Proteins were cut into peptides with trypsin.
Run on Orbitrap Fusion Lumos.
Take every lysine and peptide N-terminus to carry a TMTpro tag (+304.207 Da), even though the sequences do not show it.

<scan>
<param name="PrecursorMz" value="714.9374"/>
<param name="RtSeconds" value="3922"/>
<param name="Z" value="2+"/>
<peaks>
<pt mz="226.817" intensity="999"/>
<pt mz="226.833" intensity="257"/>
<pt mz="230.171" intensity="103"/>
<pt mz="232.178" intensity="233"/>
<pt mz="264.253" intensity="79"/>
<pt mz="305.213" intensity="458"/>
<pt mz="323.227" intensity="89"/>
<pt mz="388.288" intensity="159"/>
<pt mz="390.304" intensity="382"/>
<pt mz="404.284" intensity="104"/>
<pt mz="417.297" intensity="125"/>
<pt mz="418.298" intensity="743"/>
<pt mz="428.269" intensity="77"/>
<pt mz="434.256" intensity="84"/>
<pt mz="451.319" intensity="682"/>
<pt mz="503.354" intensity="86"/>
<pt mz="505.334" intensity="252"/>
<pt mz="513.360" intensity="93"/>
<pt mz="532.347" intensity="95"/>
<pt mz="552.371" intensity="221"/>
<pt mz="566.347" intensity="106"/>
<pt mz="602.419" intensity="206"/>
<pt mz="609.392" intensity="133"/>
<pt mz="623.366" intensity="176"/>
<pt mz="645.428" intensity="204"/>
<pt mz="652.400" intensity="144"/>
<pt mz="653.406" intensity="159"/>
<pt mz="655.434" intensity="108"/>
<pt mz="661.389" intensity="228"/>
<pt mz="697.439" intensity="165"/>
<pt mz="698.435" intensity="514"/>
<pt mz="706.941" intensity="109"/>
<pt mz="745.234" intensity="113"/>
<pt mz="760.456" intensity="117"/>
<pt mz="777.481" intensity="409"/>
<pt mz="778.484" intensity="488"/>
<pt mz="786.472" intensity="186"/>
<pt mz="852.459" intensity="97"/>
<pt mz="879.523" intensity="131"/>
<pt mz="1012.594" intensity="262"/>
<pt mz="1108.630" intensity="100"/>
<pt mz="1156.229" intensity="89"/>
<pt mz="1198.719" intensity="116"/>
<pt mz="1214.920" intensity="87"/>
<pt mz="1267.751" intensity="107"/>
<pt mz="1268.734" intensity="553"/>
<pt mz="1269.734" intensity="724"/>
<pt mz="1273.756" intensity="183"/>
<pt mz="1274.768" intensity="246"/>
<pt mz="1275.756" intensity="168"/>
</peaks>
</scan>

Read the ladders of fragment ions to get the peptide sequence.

At charge 2+, a precursor m/z of 714.9374 gives a neutral mass of 1427.860 Da.

The y series is read from the C-terminus and starts from water plus a proton (19.018):
y1 451.319: +432.301 = K(+304.21)
y2 552.371: +101.052 = T
y3 609.392: +57.021 = G
y5 777.481: +168.089 = maybe A + P; order not shown
Delta (MH+ - last y): 651.39 = a gap (residues unknown)

Starting from a proton (1.007), the b series reads from the N-terminus:
b1 418.298: +417.291 = L/I with the terminal +304.21
b2 505.334: +87.036 = S
b3 652.400: +147.066 = F

Together the steps give LSF[gap 168.089]GTK, with each open stretch written as its mass. Leu and Ile weigh the same, so both are written L.

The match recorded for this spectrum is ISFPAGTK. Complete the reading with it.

168.089 = PA (calculated 168.090)
Calculated mass 1427.863 Da; observed 1427.860 Da.

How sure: 98%
Labelled peaks: 305.213 = whole tag, 390.304 = a1+, 418.298 = b1+, 451.319 = y1+, 505.334 = b2+, 552.371 = y2+, 609.392 = y3+, 652.400 = b3+, 760.456 = y5-NH3+, 777.481 = y5+